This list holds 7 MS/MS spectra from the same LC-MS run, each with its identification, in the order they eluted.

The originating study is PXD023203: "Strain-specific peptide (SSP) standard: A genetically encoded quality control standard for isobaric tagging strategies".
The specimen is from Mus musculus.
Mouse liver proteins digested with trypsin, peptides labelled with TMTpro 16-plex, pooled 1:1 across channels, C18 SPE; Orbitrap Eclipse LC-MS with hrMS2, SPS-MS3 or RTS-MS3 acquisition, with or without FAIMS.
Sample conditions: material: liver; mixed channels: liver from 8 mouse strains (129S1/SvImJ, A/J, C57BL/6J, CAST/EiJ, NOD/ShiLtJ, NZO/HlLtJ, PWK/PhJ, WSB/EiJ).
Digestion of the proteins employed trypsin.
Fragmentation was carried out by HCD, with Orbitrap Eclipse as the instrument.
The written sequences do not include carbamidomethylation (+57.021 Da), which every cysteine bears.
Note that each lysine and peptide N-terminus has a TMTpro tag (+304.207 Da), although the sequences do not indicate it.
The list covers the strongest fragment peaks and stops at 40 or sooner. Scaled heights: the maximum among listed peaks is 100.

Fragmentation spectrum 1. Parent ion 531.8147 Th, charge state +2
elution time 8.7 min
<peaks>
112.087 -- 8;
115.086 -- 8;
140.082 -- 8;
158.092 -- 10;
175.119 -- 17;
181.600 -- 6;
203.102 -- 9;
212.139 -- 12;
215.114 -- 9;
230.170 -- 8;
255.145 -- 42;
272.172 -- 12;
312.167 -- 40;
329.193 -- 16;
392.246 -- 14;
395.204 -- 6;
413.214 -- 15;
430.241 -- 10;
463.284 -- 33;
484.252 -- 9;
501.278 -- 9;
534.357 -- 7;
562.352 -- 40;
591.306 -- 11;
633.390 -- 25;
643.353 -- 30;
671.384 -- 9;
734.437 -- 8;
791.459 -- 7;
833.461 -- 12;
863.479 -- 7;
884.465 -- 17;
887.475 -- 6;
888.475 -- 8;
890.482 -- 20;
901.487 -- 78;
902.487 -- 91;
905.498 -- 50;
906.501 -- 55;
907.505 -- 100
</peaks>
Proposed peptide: SAVATGPR
Probability correct: 99%
Cleavages seen: 7 of 7
What each peak is:
* 112.09 = immonium R-17
* 158.09 = y1-17
* 175.12 = y1
* 255.15 = y2-17
* 272.17 = y2
* 312.17 = y3-17
* 329.19 = y3
* 392.25 = b1
* 413.21 = y4-17
* 430.24 = y4
* 463.28 = b2
* 484.25 = y5-17
* 501.28 = y5
* 534.36 = a3
* 562.35 = b3
* 633.39 = b4
* 671.38 = y7
* 734.44 = b5
* 791.46 = b6

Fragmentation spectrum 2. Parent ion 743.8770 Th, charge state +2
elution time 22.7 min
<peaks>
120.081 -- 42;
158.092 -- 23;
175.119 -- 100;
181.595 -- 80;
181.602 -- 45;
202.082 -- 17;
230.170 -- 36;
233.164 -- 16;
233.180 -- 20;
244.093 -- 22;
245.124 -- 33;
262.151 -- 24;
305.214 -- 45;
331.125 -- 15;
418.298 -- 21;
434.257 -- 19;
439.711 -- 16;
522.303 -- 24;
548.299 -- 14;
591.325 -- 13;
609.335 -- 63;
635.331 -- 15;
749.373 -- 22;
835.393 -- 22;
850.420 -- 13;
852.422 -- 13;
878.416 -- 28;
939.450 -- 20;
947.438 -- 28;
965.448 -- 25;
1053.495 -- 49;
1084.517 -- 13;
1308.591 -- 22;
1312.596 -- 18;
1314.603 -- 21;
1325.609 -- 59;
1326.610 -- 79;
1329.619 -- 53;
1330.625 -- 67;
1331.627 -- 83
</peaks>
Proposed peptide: ENSNESFISR
Probability correct: 99%
Cleavages seen: 8 of 9
What each peak is:
* 120.08 = immonium F
* 158.09 = y1-17
* 175.12 = y1
* 202.08 = internal NS
* 244.09 = internal NE
* 245.12 = y2-17
* 262.15 = y2
* 305.21 = tag ion
* 331.13 = internal SNE
* 434.26 = b1
* 522.30 = y4
* 548.30 = b2
* 591.33 = y5-18
* 609.34 = y5
* 635.33 = b3
* 749.37 = b4
* 835.39 = y7-17
* 850.42 = a5
* 852.42 = y7
* 878.42 = b5
* 939.45 = y8
* 947.44 = b6-18
* 965.45 = b6
* 1053.50 = y9

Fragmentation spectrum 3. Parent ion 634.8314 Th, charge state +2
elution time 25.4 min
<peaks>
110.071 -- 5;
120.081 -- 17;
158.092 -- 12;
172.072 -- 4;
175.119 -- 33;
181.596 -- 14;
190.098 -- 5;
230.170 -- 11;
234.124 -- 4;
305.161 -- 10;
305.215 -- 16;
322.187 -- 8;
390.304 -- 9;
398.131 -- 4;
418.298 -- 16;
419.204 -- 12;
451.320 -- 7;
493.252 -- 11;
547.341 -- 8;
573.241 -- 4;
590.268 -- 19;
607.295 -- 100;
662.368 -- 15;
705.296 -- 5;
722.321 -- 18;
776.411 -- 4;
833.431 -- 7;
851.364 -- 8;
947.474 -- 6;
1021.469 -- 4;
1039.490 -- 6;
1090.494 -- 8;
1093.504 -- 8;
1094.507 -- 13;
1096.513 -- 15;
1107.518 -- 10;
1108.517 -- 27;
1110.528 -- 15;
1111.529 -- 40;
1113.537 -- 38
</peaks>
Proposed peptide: IEDNGNFR
Probability correct: 99%
Cleavages seen: 7 of 7
What each peak is:
* 120.08 = immonium F
* 158.09 = y1-17
* 172.07 = internal NG
* 175.12 = y1
* 305.16 = y2-17
* 305.22 = tag ion
* 322.19 = y2
* 390.30 = a1
* 418.30 = b1
* 419.20 = y3-17
* 493.25 = y4
* 547.34 = b2
* 590.27 = y5-17
* 607.30 = y5
* 662.37 = b3
* 705.30 = y6-17
* 722.32 = y6
* 776.41 = b4
* 833.43 = b5
* 851.36 = y7
* 947.47 = b6

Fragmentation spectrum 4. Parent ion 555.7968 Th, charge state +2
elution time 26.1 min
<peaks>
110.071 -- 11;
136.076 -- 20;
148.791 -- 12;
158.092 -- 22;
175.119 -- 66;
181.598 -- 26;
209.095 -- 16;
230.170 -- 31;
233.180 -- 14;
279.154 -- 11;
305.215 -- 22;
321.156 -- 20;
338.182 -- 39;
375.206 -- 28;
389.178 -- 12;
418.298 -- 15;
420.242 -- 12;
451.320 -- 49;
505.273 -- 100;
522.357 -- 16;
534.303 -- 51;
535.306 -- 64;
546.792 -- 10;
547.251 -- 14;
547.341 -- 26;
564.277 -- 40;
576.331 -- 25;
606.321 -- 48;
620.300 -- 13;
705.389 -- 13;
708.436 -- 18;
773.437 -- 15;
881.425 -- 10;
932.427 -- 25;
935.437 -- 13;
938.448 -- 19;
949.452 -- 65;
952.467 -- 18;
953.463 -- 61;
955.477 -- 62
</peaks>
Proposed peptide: WDVSGSR
Probability correct: 98%
Cleavages seen: 4 of 6
What each peak is:
* 158.09 = y1-17
* 175.12 = y1
* 305.22 = tag ion
* 389.18 = y4-17
* 505.27 = y5
* 546.79 = precursor-18^2+
* 606.32 = b2
* 620.30 = y6
* 705.39 = b3

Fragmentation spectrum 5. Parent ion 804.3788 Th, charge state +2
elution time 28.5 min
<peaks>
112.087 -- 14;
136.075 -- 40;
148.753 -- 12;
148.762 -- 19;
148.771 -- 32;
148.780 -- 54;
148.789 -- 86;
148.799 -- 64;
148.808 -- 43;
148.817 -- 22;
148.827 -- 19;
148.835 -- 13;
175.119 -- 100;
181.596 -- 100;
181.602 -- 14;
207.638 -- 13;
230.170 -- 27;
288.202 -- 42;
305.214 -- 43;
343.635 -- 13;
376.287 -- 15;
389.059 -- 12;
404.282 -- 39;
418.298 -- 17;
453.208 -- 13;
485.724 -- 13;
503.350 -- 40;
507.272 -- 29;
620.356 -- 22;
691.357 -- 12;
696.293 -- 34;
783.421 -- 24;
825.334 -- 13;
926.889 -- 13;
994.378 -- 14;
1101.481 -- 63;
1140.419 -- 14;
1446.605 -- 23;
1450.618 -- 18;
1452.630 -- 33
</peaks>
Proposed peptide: SDLYENEYDR
Probability correct: 99%
Cleavages seen: 6 of 9
What each peak is:
* 112.09 = immonium R-17
* 136.08 = immonium Y
* 175.12 = y1
* 305.21 = tag ion
* 453.21 = y3
* 507.27 = b2
* 620.36 = b3
* 696.29 = y5
* 783.42 = b4
* 825.33 = y6
* 1101.48 = y8

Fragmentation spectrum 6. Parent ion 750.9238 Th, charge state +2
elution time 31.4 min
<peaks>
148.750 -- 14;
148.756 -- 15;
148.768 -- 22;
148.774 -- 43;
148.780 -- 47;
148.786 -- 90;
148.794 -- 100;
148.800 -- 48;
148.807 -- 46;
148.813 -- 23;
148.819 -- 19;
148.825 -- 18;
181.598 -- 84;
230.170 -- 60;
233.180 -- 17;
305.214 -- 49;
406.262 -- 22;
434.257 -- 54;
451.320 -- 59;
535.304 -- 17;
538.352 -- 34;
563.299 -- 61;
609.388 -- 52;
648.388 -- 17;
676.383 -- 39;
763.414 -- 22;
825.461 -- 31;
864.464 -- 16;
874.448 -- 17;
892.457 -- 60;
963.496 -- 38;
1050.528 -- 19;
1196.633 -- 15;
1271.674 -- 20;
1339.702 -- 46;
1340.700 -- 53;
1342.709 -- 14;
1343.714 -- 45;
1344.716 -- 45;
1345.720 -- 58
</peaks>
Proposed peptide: EELSEASK
Probability correct: 99%
Cleavages seen: 7 of 7
What each peak is:
* 305.21 = tag ion
* 406.26 = a1
* 434.26 = b1
* 451.32 = y1
* 535.30 = a2
* 538.35 = y2
* 563.30 = b2
* 609.39 = y3
* 648.39 = a3
* 676.38 = b3
* 763.41 = b4
* 825.46 = y5
* 864.46 = a5
* 874.45 = b5-18
* 892.46 = b5
* 963.50 = b6
* 1050.53 = b7

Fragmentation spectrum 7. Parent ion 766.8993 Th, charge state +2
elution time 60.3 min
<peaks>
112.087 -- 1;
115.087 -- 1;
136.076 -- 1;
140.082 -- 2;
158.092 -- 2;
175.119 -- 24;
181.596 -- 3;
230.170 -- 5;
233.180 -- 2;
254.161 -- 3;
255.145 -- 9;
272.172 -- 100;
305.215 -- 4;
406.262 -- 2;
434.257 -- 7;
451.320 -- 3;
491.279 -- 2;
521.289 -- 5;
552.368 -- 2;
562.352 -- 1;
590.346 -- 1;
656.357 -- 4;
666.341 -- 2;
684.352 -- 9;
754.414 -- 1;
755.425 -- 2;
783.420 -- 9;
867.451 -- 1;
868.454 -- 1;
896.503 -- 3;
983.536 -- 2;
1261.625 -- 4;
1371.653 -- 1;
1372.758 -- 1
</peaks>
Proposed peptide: ESYVLSYDPR
Probability correct: 99%
Cleavages seen: 8 of 9
What each peak is:
* 112.09 = immonium R-17
* 136.08 = immonium Y
* 158.09 = y1-17
* 175.12 = y1
* 254.16 = y2-18
* 255.15 = y2-17
* 272.17 = y2
* 305.22 = tag ion
* 406.26 = a1
* 434.26 = b1
* 521.29 = b2
* 656.36 = a3
* 666.34 = b3-18
* 684.35 = b3
* 755.43 = a4
* 783.42 = b4
* 896.50 = b5
* 983.54 = b6
* 1261.63 = b8